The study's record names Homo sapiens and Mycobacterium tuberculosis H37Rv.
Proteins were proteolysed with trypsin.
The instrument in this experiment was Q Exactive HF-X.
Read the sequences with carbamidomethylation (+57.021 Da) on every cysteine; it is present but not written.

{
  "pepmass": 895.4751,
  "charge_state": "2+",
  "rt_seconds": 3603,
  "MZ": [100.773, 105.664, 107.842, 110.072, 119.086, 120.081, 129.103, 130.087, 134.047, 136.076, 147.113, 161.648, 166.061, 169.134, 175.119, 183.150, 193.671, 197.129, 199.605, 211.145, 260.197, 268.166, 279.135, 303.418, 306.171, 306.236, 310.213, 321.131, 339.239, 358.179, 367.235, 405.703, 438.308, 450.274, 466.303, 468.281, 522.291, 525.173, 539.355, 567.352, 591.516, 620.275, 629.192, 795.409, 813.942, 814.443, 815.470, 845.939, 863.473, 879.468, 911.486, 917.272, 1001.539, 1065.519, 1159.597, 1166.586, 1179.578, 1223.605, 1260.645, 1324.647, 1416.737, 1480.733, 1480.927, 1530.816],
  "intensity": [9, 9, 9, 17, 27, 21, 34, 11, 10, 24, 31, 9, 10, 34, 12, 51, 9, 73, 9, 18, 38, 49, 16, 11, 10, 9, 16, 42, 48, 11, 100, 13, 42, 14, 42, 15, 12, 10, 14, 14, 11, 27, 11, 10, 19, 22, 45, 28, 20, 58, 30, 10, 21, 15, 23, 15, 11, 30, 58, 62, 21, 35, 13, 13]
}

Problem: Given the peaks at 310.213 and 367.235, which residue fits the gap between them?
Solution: The two peaks differ by 57.022; this matches glycine (G), residue mass 57.021.

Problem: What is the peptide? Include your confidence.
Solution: VPIGVTGTGEPLM[Oxidation]FDLK
Conf.: 99%

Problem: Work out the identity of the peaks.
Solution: {"147.113": "y1", "260.197": "y2", "522.291": "y4", "879.468": "y7", "1065.519": "y9", "1166.586": "y10", "1223.605": "y11", "1324.647": "y12", "1480.733": "y14", "845.939": "y16²⁺", "197.129": "b2", "310.213": "b3", "367.235": "b4", "466.303": "b5", "567.352": "b6", "911.486": "b10", "129.103": "y1-H2O", "130.087": "y1-NH3", "815.470": "y7-CH4SO", "1159.597": "y11-CH4SO", "1260.645": "y12-CH4SO", "1416.737": "y14-CH4SO", "813.942": "y16-CH4SO²⁺", "169.134": "a2", "339.239": "a4", "438.308": "a5", "539.355": "a6", "863.473": "p-CH4SO²⁺", "183.150": "internal-PI-CO", "211.145": "internal-PI", "268.166": "internal-PIG", "358.179": "internal-PLM[Oxidation]", "468.281": "internal-PIGVT", "620.275": "internal-PLM[Oxidation]FD", "120.081": "imm F", "814.443": "y16-CH4SO²⁺ M+1"}

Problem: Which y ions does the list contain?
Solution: y1, y2, y4, y7, y9, y10, y11, y12, y14 and y16.

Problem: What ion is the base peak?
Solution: The ion at m/z 367.235 is b4, corresponding to the first 4 residues (VPIG), charge 1+.

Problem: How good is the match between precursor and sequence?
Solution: By calculation the m/z is 895.4739, which means an error of +1.4 ppm.